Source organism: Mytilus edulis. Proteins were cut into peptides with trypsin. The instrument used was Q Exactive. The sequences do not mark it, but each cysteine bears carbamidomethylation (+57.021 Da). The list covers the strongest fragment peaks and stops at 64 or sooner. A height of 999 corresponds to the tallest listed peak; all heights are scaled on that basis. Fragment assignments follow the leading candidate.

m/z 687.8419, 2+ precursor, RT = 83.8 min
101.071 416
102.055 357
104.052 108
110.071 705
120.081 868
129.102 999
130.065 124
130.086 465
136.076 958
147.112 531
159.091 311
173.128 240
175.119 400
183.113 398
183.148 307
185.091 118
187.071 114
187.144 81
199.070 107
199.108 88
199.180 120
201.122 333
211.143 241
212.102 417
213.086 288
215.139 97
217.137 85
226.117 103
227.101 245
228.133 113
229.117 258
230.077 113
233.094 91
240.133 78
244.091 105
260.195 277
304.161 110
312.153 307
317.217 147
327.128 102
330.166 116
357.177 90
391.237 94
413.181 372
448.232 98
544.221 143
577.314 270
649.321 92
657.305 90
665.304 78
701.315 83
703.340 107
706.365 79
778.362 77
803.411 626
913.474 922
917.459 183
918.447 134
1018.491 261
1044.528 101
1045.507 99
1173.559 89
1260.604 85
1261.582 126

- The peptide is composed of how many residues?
  The peptide is 11 residues long.

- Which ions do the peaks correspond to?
  147.112 [y1], 260.195 [y2], 391.237 [y3], 577.314 [y4], 706.365 [y5], 803.411 [y6], 917.459 [y7], 1018.491 [y8], 1261.582 [y10], 229.117 [b2], 357.177 [b3], 129.102 [y1-H2O], 130.086 [y1-NH3], 201.122 [a2], 413.181 [internal-PEW], 544.221 [internal-PEWM], 657.305 [internal-PEWMI], 101.071 [Imm-Q], 102.055 [Imm-E], 104.052 [Imm-M], 159.091 [Imm-W]

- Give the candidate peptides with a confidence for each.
  IDQTNPEWMIK
Match confidence: very high

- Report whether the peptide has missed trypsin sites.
  None present.

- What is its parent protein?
  COP9 signalosome complex subunit 4 (MEDL_24758, A0A8S3RWI4), residues 901 to 911.

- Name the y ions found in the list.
  y1, y2, y3, y4, y5, y6, y7, y8 and y10.

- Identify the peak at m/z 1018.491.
  m/z: 1018.491 | Ion: y8 | Description: the last 8 residues (TNPEWMIK), charge 1+